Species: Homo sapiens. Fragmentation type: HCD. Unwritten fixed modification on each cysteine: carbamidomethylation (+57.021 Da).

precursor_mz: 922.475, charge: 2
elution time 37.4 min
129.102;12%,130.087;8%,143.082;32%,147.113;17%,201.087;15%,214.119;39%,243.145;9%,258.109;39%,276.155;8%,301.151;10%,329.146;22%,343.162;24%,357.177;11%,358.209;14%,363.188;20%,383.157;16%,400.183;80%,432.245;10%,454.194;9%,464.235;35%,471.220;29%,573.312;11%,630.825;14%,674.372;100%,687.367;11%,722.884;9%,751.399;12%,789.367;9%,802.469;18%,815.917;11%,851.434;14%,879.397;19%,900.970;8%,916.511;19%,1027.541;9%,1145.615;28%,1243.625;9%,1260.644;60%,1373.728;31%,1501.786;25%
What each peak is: y6 674.37; b4 400.18; y11 1260.64; internal-AEG 258.11; b2 214.12; y4 464.24; b1 143.08; y12 1373.73; b5 471.22; y10 1145.62; y14 1501.79; b3 343.16; internal-AEGA 329.15; y3 363.19; y8 916.51; y7 802.47; y1 147.11; internal-AE 201.09; y11^2 630.83; y16^2 851.43; y14^2 751.40; y1-H2O 129.10; y12^2 687.37; y15^2 815.92; y10^2 573.31; internal-GAID 357.18; y11-NH3 1243.63; y13^2 722.88; internal-NK 243.15; y9-NH3 1027.54; y2 276.16; y1-NH3 130.09
Sequences that fit:
- (+43.01)-VAEGAIDTQNKPITSEK 99%
Formula: C77H130N22O30
Share of listed intensity explained: 89%
From protein: ATP-dependent 6-phosphofructokinase, platelet type (PFKP, Q01813)
Position in protein: 271-287
Stretches of unproven order: T8-Q9, P12-I13